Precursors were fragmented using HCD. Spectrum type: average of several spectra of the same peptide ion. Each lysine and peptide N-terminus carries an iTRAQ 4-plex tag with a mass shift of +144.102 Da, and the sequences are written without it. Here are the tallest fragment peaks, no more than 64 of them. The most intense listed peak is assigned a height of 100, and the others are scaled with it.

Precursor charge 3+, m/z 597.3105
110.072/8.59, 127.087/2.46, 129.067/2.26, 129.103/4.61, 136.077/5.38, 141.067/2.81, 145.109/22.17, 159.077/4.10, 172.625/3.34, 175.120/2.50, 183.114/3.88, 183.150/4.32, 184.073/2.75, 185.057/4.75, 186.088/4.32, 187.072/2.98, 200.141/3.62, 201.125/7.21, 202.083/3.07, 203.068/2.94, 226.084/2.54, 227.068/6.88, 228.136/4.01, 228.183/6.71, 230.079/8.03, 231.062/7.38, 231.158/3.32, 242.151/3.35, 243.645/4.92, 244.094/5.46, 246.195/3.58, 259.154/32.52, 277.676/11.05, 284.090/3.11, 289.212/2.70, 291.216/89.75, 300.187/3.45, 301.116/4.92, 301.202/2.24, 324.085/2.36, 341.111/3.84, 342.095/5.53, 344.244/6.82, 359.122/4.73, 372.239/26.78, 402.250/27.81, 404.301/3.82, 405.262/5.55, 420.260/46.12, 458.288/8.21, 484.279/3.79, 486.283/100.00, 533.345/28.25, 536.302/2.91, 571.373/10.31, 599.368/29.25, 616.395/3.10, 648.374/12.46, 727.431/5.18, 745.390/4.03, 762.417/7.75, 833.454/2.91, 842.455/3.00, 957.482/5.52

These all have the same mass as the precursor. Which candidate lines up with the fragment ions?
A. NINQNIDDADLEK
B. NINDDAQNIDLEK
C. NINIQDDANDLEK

Candidate C.

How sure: 0.99
Ion assignments: 145.109 = tag ion | 159.077 = int DA-CO | 186.088 = int AN | 187.072 = int DA | 200.141 = int IN-CO | 202.083 = int ND-CO | 203.068 = int DD-CO | 228.136 = int IN | 230.079 = int ND | 231.062 = int DD | 231.158 = a1 | 242.151 = int IQ | 244.094 = int QD | 259.154 = b1 | 291.216 = y1 | 301.116 = int DAN | 344.244 = a2 | 359.122 = int QDD | 372.239 = b2 | 402.250 = y2-H2O | 420.260 = y2 | 458.288 = a3 | 486.283 = b3 | 533.345 = y3 | 571.373 = a4 | 599.368 = b4 | 648.374 = y4 | 727.431 = b5 | 745.390 = y5-NH3 | 762.417 = y5 | 833.454 = y6 | 842.455 = b6 | 957.482 = b7